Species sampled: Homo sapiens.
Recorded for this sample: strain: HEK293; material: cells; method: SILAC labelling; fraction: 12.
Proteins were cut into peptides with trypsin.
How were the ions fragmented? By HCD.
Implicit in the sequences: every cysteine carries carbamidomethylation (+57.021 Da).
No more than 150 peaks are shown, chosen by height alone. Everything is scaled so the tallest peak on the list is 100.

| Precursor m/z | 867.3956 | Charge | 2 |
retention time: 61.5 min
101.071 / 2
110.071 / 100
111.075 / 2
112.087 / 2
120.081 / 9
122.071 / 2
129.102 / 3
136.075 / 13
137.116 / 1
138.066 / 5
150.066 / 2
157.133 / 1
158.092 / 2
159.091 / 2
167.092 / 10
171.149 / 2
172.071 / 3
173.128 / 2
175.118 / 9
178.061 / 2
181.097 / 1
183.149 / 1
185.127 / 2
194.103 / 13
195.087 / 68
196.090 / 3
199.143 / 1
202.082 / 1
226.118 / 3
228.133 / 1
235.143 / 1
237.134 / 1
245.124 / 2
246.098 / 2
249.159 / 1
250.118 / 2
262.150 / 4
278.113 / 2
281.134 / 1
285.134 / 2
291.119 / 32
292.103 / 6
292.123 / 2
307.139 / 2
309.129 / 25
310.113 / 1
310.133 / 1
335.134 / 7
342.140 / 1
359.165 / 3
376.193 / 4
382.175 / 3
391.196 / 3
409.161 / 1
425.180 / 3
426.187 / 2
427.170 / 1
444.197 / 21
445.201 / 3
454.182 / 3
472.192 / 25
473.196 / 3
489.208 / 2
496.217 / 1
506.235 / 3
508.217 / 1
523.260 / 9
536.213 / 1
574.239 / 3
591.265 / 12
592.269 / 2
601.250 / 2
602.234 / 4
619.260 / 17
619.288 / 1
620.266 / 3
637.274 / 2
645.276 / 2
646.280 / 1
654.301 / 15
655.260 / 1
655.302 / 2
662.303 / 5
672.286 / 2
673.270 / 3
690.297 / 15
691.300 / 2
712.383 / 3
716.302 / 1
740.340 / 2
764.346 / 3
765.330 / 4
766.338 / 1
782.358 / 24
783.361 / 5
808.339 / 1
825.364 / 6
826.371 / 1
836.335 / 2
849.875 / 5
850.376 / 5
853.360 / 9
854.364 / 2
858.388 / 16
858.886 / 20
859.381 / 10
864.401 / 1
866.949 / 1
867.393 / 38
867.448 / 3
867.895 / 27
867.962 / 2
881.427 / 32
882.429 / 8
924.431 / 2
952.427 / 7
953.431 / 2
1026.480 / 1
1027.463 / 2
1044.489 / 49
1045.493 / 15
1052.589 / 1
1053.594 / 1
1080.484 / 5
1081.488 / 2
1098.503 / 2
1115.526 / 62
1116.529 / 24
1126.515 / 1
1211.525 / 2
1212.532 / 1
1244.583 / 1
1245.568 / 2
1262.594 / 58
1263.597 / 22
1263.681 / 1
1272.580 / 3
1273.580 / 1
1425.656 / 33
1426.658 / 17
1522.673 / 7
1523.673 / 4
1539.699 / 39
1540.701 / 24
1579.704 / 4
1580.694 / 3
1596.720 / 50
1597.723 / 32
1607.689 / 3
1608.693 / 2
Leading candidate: HGNYFAYVQMFNSR (high)
Error: -0.8 ppm | Bond coverage: 13 of 13 | Neutral mass: 1732.777 Da | Stretches of unproven order: none
Identified fragments: immonium H (110.071) | b2 (195.087) | y9 (1115.526) | y10 (1262.594) | y13 (1596.720) | y8 (1044.489) | y12 (1539.699) | precursor(2+) (867.393) | y11 (1425.656) | y7 (881.427) | y13 isotope (1597.723) | b3-H2O (291.119) | precursor(2+) isotope (867.895) | b3 (309.129) | b4 (472.192) | y12 isotope (1540.701) | y6 (782.358) | y9 isotope (1116.529) | y10 isotope (1263.597) | a4 (444.197) | precursor-NH3(2+) (858.886) | y11 isotope (1426.658) | b5 (619.260) | precursor-H2O(2+) (858.388) | y8 isotope (1045.493) | b6 (690.297) | y5 (654.301) | immonium Y (136.075) | a5 (591.265) | a2 (167.092) | precursor-NH3(2+) isotope (859.381) | y4 (523.260) | b7 (853.360) | immonium F (120.081) | y1 (175.118) | y7 isotope (882.429) | y12-NH3 (1522.673) | internal GNY (335.134) | b8 (952.427) | b3-NH3 (292.103) | a7 (825.364) | a6 (662.303) | y6 isotope (783.361) | b9 (1080.484) | y2 (262.150) | y3 (376.193) | y12-NH3 isotope (1523.673) | y13-NH3 (1579.704) | y6-NH3 (765.330) | b5-NH3 (602.234) | b2 isotope (196.090) | internal NYF (425.180) | y3-NH3 (359.165) | b4-H2O (454.182) | internal GN (172.071) | b5 isotope (620.266) | y6-H2O (764.346) | b4 isotope (473.196) | y4-NH3 (506.235) | internal YVQ (391.196) | a4 isotope (445.201) | internal YFA (382.175) | y13-NH3 isotope (1580.694) | b6-NH3 (673.270) | immonium H isotope (111.075) | a8 (924.431) | internal NY-CO (250.118) | immonium Q (101.071) | b7 isotope (854.364) | y9-NH3 (1098.503) | b6-H2O (672.286) | b7-NH3 (836.335) | y5-NH3 (637.274) | b6 isotope (691.300) | a5 isotope (592.269) | y5 isotope (655.302) | b3-H2O isotope (292.123) | b5-H2O (601.250) | b9 isotope (1081.488) | internal NYF isotope (426.187) | y2-NH3 (245.124) | y1-NH3 (158.092) | b8 isotope (953.431) | internal NY (278.113) | b10 (1211.525) | y10-NH3 (1245.568) | y8-NH3 (1027.463) | immonium R-NH3 (112.087) | a7 isotope (826.371) | b10 isotope (1212.532) | b3 isotope (310.133) | internal NYFA (496.217) | y6-NH3 isotope (766.338) | a3 (281.134) | y7-NH3 (864.401) | internal VQ (228.133) | y10-H2O (1244.583) | internal NS (202.082) | y8-H2O (1026.480)